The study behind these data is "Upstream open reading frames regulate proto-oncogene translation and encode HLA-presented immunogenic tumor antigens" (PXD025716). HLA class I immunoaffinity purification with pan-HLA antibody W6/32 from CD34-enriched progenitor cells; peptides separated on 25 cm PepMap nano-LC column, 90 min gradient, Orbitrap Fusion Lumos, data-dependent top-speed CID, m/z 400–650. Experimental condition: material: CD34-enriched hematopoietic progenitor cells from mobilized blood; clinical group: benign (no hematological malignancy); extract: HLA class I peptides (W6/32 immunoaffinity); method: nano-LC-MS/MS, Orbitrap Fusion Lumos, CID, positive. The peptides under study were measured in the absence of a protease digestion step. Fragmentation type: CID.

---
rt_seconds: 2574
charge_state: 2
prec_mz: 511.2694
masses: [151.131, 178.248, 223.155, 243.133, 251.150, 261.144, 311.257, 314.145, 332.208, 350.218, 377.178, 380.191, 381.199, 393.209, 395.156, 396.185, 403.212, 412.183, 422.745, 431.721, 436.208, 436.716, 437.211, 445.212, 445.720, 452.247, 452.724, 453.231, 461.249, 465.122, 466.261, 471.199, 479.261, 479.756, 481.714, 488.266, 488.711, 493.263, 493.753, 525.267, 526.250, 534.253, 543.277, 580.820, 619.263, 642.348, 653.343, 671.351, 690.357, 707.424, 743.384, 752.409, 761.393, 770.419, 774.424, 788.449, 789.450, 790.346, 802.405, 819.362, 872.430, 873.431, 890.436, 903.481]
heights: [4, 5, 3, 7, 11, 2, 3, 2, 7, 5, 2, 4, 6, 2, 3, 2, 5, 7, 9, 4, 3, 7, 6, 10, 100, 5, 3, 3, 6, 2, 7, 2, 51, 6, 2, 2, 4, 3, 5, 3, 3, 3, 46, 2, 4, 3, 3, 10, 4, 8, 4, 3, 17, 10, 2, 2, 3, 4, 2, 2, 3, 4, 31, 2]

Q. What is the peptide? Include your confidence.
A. EHIVPNAEL, almost certain, 99%

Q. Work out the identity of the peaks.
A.
223.16,int. HI-CO
243.13,y2-H2O
251.15,int. HI
261.14,y2
350.22,int. HIV
380.19,b3
381.20,b7++
412.18,int. PNAE
436.72,b8-H2O++
437.21,b8-NH3++
445.72,b8++
461.25,b4-H2O
479.26,b4
525.27,y5-H2O
526.25,y5-NH3
543.28,y5
642.35,y6
690.36,b6
743.38,b7-H2O
761.39,b7
872.43,b8-H2O
890.44,b8

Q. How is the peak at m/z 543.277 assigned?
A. m/z 543.277 is assigned as y5, that is, the last 5 residues (PNAEL), charge 1+.

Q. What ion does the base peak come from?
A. It is b8++ at m/z 445.720: the first 8 residues (EHIVPNAE), charge 2+.

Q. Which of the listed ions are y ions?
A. y2, y5 and y6.